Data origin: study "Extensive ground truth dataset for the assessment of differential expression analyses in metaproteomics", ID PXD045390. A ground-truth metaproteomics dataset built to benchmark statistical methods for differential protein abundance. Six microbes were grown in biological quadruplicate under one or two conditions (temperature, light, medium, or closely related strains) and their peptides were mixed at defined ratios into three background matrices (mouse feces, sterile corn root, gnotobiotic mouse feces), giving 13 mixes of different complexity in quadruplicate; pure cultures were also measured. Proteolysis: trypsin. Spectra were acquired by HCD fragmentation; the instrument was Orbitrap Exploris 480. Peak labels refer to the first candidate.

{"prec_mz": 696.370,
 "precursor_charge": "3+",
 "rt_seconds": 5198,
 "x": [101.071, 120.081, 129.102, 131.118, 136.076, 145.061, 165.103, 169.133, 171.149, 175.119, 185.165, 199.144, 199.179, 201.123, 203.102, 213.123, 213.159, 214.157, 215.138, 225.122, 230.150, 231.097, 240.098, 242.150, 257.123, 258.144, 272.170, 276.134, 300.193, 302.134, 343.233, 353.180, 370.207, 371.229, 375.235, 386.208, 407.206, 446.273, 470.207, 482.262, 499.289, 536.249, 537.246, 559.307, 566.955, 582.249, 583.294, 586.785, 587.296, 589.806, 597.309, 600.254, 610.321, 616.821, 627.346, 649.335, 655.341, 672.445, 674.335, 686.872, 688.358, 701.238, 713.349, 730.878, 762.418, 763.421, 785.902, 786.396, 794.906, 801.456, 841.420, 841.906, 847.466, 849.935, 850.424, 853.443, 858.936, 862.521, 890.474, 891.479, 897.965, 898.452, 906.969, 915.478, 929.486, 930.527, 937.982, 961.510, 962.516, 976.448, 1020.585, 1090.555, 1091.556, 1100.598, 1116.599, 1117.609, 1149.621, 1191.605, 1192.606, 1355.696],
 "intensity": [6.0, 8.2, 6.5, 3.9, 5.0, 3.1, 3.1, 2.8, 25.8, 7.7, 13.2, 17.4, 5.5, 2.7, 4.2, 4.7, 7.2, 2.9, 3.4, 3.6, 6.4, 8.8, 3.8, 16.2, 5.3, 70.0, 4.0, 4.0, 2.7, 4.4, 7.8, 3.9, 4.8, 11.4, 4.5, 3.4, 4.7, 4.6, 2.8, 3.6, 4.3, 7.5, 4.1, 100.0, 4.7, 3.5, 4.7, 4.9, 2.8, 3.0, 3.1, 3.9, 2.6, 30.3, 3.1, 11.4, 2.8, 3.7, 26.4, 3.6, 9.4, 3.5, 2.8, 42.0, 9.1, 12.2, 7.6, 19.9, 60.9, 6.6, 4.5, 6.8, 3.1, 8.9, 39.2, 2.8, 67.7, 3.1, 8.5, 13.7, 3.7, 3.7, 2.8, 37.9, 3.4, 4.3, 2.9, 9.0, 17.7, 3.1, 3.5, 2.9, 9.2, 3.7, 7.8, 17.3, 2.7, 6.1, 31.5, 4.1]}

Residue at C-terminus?
Arginine, symbol R.

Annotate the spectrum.
- Q immonium, 101.071
- Y immonium, 136.076
- b2, 145.061
- y1, 175.119
- internal TT, 203.102
- internal IQ-CO, 214.157
- internal TI, 215.138
- a3, 230.150
- internal IQ, 242.150
- internal QQ, 257.123
- b3, 258.144
- y2, 272.170
- a4, 343.233
- internal IQQ, 370.207
- b4, 371.229
- b5-NH3, 482.262
- b5, 499.289
- y9^2, 559.307
- b6-NH3, 610.321
- y10^2, 616.821
- b6, 627.346
- y11^2, 674.335
- y5-NH3, 688.358
- y12^2, 730.878
- y13-H2O^2, 785.902
- y13-NH3^2, 786.396
- y13^2, 794.906
- y14-H2O^2, 849.935
- y14-NH3^2, 850.424
- y14^2, 858.936
- y15-NH3^2, 906.969
- y15^2, 915.478
- y9, 1117.609

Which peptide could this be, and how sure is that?
#1 SGIIQQLDDPTTIYNRPR (prob. 99%)
Further peaks fit a co-eluting peptide: VVTEAQIIETMR, charge 2, m/z 695.37; its peaks: b2 199.144, b3 300.193, y3 407.206, y4 536.249, y5 649.335, y6 762.418, y7 890.474, y8 961.510, y9 1090.555, y10 1191.605